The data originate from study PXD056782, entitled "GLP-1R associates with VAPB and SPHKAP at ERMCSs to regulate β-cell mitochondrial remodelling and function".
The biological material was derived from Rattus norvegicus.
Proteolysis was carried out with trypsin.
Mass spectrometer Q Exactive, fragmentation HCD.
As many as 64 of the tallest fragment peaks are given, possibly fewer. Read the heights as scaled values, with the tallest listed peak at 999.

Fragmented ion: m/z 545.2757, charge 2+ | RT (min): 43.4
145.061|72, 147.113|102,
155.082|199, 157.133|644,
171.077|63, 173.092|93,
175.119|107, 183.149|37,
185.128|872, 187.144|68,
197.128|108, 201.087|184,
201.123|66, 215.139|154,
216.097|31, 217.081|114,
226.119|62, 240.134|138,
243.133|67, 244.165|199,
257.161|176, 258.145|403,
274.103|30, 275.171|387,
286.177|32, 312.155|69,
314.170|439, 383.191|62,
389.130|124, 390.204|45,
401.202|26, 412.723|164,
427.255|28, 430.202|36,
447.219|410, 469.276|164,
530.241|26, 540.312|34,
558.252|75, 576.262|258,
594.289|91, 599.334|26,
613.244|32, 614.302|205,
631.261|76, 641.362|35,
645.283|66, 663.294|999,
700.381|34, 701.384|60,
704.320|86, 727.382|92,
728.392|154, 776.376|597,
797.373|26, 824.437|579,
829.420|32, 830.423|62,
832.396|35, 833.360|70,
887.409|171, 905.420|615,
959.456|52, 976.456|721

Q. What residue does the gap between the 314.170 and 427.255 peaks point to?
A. For a gap of 113.085, the match is leucine or isoleucine (L/I), with residue mass 113.084.

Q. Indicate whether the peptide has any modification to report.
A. Nope.

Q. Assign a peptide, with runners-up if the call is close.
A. IAELSEGDQK
Estimated confidence: 99%

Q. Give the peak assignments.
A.
ion	m/z
y1	147.113
a2	157.133
internal-AE-CO	173.092
b2	185.128
internal-AE	201.087
internal-LS	201.123
internal-EL-CO	215.139
internal-SE	217.081
internal-EL	243.133
y2-H2O	257.161
y2-NH3	258.145
internal-SEG	274.103
y2	275.171
a3	286.177
b3	314.170
internal-SEGD	389.130
internal-AELS	401.202
b4	427.255
y4	447.219
y5-H2O	558.252
y5	576.262
y6-H2O	645.283
y6	663.294
y7	776.376
b8-H2O	797.373
y8-H2O	887.409
y8	905.420
y9	976.456

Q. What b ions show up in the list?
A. b2, b3 and b4.

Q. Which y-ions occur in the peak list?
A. y1, y2, y4, y5, y6, y7, y8 and y9.